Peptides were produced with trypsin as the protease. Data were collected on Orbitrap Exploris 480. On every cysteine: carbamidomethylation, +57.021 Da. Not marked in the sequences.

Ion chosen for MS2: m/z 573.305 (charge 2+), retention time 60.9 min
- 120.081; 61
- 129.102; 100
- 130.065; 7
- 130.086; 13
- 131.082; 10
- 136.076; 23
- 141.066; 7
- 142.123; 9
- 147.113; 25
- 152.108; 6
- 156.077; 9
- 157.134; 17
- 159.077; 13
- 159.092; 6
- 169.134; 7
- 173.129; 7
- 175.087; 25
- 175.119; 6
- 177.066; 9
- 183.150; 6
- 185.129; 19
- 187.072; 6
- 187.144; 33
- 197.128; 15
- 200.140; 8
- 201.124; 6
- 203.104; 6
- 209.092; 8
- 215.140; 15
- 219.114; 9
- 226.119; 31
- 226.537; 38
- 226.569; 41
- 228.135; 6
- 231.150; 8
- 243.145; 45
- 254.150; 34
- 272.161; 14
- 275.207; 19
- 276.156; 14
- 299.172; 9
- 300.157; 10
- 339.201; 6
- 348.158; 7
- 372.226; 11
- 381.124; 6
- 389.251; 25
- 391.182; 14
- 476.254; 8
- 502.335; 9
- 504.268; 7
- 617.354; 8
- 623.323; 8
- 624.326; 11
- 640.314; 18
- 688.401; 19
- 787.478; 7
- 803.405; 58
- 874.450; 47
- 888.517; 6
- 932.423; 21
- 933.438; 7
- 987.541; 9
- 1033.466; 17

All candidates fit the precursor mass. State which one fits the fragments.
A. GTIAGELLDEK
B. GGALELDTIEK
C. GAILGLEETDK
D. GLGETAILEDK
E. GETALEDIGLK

Answer: A

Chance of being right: 99%
Peaks accounted for: y1-H2O (129.10); y1-NH3 (130.09); a2 (131.08); b2-H2O (141.07); y1 (147.11); b2 (159.08); b3-H2O (254.15); b3 (272.16); y2 (276.16); internal GEL (300.16); y3 (391.18); y4 (504.27); y5 (617.35); b7-H2O (624.33); y7 (803.41); y8 (874.45); y9 (987.54)